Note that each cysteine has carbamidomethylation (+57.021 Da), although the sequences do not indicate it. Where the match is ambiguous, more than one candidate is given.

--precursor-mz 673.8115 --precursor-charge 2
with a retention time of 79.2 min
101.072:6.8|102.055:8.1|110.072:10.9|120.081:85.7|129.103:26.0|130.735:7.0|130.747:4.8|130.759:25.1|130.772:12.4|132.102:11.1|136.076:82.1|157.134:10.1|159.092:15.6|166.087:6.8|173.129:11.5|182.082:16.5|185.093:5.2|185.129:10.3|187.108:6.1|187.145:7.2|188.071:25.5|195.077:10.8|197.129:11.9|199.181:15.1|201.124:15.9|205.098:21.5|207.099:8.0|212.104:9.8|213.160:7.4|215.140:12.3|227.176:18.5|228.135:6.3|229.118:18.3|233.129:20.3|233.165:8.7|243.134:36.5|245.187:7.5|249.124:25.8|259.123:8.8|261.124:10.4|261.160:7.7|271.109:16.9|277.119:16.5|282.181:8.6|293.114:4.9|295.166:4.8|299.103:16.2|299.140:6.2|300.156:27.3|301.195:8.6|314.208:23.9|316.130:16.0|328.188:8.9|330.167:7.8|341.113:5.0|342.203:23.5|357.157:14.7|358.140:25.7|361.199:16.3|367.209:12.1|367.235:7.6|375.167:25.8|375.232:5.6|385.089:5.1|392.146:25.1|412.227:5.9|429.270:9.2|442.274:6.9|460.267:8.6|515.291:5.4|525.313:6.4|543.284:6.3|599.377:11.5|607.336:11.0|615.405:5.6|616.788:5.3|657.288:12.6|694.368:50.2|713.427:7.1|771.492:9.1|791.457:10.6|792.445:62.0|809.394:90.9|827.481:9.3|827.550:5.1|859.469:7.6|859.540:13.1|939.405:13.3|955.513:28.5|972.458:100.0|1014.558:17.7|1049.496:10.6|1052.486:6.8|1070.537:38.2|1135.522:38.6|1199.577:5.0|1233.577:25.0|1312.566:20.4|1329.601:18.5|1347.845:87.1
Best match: NPYYDSFVRW
P(correct): 99%
Modifications: none | Precursor mass error: -0.5 ppm | Explained intensity: 34% | Cleavages seen: 9 of 9 | Protein match: Leucine--tRNA ligase, cytoplasmic (LARS1, Q9P2J5) | Observed mass: 1345.608 Da | Stretches of unproven order: none
Assignments: imm. F at 120.081, imm. Y at 136.076, imm. W at 159.092, b2-NH3 at 195.077, y1 at 205.098, b2 at 212.104, b3-H2O at 357.157, b3-NH3 at 358.140, y2 at 361.199, b3 at 375.167, y3 at 460.267, y4 at 607.336, y9^2+ at 616.788, y5 at 694.368, y6 at 809.394, y7 at 972.458, y8 at 1135.522

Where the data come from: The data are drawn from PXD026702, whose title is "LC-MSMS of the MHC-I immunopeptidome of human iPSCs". Taxon: Homo sapiens. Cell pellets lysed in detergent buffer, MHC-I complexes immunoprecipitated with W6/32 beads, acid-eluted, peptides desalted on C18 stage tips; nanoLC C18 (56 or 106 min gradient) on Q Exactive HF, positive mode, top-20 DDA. The samples were not digested with a protease. Acquired on Q Exactive HF.